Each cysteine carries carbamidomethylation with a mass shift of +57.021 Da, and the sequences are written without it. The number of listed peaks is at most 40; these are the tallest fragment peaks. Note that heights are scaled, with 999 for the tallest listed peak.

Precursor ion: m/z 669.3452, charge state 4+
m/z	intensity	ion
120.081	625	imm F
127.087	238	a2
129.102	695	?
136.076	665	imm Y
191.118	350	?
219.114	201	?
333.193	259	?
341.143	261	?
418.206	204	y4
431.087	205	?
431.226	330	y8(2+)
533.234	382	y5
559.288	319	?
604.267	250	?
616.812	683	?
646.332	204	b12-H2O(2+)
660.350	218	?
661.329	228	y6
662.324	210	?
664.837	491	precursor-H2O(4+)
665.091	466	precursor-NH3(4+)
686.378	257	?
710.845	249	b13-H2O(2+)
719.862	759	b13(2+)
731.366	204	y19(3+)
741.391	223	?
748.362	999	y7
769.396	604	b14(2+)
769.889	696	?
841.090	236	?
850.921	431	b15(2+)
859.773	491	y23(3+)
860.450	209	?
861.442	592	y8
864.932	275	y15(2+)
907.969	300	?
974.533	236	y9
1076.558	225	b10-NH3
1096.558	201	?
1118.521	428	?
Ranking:
#1 PGSIKPHTQFESEVYILSKDEGGR (prob. 90%)
Chemical formula: C118H184N32O39; Calculated mass: 2673.3398 Da; Mass error: +4.4 ppm; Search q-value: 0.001

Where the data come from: Proteins were subjected to digestion with trypsin. Spectra were recorded on LTQ Orbitrap Elite using HCD fragmentation.